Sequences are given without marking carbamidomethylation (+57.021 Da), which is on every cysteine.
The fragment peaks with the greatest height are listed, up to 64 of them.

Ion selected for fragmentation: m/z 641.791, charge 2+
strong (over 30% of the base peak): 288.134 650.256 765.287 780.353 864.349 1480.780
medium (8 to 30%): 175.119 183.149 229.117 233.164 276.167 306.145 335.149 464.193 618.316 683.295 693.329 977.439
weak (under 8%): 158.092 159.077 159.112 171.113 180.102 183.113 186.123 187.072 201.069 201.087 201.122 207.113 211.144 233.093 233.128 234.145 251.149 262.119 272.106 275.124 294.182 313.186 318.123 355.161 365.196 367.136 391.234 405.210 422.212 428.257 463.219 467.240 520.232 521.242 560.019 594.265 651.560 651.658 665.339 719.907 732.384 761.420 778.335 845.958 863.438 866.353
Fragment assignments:
158.092 y(1)-NH3
159.077 b(2)
175.119 y(1)
187.072 GE internal
288.134 b(3)-H2O
306.145 b(3)
318.123 y(2)-NH3
335.149 y(2)
464.193 y(3)
650.256 y(5)
765.287 y(6)
864.349 y(7)
977.439 y(8)
Peptide: ASFIVDGEECR - 99%
Mods: only the fixed ones
Chemical formula: C53H83N15O20S
Bonds covered: 8 of 10
Neutral mass: 1281.567 Da

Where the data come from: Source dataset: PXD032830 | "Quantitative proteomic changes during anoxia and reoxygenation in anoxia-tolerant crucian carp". The study asks how the proteome of the anoxia-tolerant crucian carp responds to anoxia and reoxygenation. Brain, heart and liver from fish kept in normoxia, five days of anoxia, or five days of anoxia plus one day of reoxygenation (six fish per group) were analysed by label-free proteomics. Experimental condition: organism: Carassius carassius. Protein digestion was performed with trypsin. Source instrument: Q Exactive.